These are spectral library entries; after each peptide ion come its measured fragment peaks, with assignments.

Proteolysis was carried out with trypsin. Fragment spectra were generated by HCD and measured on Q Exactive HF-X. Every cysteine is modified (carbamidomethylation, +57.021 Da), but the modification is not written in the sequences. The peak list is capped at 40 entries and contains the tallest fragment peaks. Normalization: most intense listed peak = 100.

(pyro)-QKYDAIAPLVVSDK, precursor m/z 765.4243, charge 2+
#1 101.073;26 Q immonium
#2 129.104;42 y1-H2O
#3 136.078;25 Y immonium
#4 147.115;41 y1
#5 217.140;52
#6 232.144;62
#7 233.099;24
#8 240.138;39 b2
#9 245.136;19
#10 258.113;21
#11 261.094;47
#12 310.181;54
#13 347.173;34
#14 349.177;31 y3
#15 373.196;23
#16 403.204;22 b3
#17 425.197;19
#18 443.205;20
#19 448.247;26 y4
#20 462.201;19
#21 518.231;31 b4
#22 575.288;19
#23 589.271;31 b5
#24 635.316;26
#25 674.362;18 a6
#26 702.354;26 b6
#27 745.395;53
#28 757.459;67 y7
#29 828.495;100 y8
#30 829.514;21
#31 860.423;61
#32 941.584;36 y9
#33 956.532;39
#34 957.520;35
#35 959.493;43
#36 1012.621;21 y10
#37 1030.532;43
#38 1127.646;20 y11
#39 1156.649;20
#40 1159.575;35
How sure: 99%

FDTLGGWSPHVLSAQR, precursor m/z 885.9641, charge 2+
#1 120.083;12 F immonium
#2 136.078;12
#3 175.122;18 y1
#4 187.147;9
#5 263.106;26 b2
#6 303.182;8 y2
#7 346.145;23 b3-H2O
#8 364.155;50 b3
#9 374.220;12 y3
#10 431.235;6
#11 454.265;12 y8 2+
#12 459.232;7 b4-H2O
#13 461.253;39 y4
#14 497.783;6 y9 2+
#15 535.271;9
#16 574.341;49 y5
#17 591.288;6 b6
#18 619.334;12 y11 2+
#19 647.847;27 y12 2+
#20 650.301;11
#21 673.410;17 y6
#22 704.389;15 y13 2+
#23 749.371;8 a7
#24 754.913;24 y14 2+
#25 763.384;9
#26 777.367;8 b7
#27 810.472;10 y7
#28 812.426;6 y15 2+
#29 846.414;10
#30 864.401;10 b8
#31 876.958;10 parent-H2O 2+
#32 907.523;100 y8
#33 910.421;10
#34 994.557;67 y9
#35 1098.514;7 b10
#36 1180.637;18 y10
#37 1197.582;11 b11
#38 1237.661;21 y11
#39 1294.684;53 y12
#40 1310.669;8 b12
How sure: 99%

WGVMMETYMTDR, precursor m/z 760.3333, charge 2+
#1 120.083;19
#2 129.104;9
#3 130.067;20
#4 132.083;9
#5 136.078;10 Y immonium
#6 147.115;10
#7 159.094;51 W immonium
#8 175.122;31 y1
#9 183.152;15
#10 193.100;11
#11 221.095;11
#12 227.085;14
#13 228.137;8
#14 231.099;8 ET internal
#15 244.112;100 b2
#16 247.113;9
#17 288.207;16
#18 318.151;9
#19 331.202;9
#20 343.181;52 b3
#21 391.200;10 y3
#22 429.253;9
#23 522.239;11 y4
#24 685.306;16 y5
#25 751.818;28 parent-NH3 2+
#26 786.356;37 y6
#27 787.440;8
#28 838.413;10
#29 858.479;16
#30 869.450;8
#31 915.400;44 y7
#32 937.480;10
#33 963.451;9
#34 1028.520;15
#35 1031.574;8
#36 1046.443;56 y8
#37 1072.614;8
#38 1177.487;67 y9
#39 1276.553;13 y10
#40 1333.578;24 y11
How sure: 99%